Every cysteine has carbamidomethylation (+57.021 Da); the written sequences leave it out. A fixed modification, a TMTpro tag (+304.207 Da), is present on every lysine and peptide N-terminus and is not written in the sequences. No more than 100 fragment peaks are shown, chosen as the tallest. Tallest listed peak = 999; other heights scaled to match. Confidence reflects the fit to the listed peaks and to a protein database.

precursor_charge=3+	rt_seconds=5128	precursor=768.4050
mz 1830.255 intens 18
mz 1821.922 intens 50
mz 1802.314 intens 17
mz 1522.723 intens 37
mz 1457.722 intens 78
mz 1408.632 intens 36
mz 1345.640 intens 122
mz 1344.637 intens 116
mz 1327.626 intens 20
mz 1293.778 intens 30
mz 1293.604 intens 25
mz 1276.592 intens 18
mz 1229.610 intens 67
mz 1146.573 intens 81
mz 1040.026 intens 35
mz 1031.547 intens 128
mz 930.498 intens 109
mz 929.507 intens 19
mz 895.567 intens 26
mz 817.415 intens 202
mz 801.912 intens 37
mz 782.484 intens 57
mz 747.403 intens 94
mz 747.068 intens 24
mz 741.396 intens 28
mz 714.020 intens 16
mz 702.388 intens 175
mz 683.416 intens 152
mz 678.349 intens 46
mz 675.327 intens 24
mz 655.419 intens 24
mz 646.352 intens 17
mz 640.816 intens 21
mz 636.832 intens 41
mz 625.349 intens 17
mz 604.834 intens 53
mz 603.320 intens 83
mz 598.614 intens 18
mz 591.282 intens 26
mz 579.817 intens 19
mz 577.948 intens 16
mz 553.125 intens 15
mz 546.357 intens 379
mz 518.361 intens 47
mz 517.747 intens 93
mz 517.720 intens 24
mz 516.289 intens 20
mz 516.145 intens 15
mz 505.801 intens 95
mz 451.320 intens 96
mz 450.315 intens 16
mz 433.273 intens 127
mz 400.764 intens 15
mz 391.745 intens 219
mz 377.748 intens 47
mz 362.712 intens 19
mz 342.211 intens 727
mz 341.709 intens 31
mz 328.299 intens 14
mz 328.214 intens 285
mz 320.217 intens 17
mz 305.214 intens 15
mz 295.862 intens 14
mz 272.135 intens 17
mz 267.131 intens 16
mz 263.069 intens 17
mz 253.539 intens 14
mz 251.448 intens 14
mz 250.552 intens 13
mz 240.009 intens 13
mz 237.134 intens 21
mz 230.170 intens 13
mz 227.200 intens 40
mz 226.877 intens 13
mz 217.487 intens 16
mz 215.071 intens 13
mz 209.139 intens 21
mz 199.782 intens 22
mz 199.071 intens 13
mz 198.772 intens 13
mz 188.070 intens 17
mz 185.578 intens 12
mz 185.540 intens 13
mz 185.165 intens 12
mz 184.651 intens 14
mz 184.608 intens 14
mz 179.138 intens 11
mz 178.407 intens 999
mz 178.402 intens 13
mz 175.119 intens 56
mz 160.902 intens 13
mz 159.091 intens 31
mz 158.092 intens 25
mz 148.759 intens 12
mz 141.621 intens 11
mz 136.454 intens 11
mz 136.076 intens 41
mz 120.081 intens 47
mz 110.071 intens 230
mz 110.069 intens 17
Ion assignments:
| m/z | ion |
|---|---|
| 110.071 | imm(H) |
| 158.092 | y1-NH3 |
| 175.119 | y1 |
| 209.139 | internal HV-CO |
| 237.134 | internal HV |
| 263.069 | internal DM(+15.99) |
| 272.135 | y2-NH3 |
| 305.214 | whole tag |
| 342.211 | b3 2+ |
| 391.745 | b4 2+ |
| 433.273 | b1 |
| 505.801 | b6 2+ |
| 516.289 | y4 |
| 518.361 | a2 |
| 546.357 | b2 |
| 603.320 | y5 |
| 636.832 | b8 2+ |
| 655.419 | a3 |
| 678.349 | b9-H2O 2+ |
| 683.416 | b3 |
| 702.388 | y6 |
| 747.068 | p-CH4SO 3+ |
| 782.484 | b4 |
| 817.415 | y7 |
| 895.567 | b5 |
| 930.498 | y8 |
| 1031.547 | y9 |
| 1146.573 | y10 |
| 1229.610 | y11-CH4SO |
| 1276.592 | y11-NH3 |
| 1293.604 | y11 |
| 1344.637 | y12-CH4SO |
| 1345.640 | y12-CH4SO isotope |
| 1408.632 | y12 |
| 1457.722 | y13-CH4SO |
What it could be:
1. QIHVIDM(+15.99)DTIDVSNLNR, probability 99%
Modified residues: oxidation on M7 | Chemical formula: C91[13C]7H164N26[15N]2O33S | Theoretical neutral mass: 2302.1912 Da | Mass error: +0.9 ppm | Share of listed intensity explained: 56% | Backbone bonds with an ion: 14 of 16 | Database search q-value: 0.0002 | Protein's organism: Homo sapiens | Stretches of unproven order: N14-N16

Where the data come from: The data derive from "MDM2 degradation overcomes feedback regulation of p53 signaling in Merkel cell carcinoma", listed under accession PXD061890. The sample comes from Homo sapiens. Digestion: trypsin. Spectra were acquired by HCD fragmentation; the instrument was Orbitrap Fusion Lumos.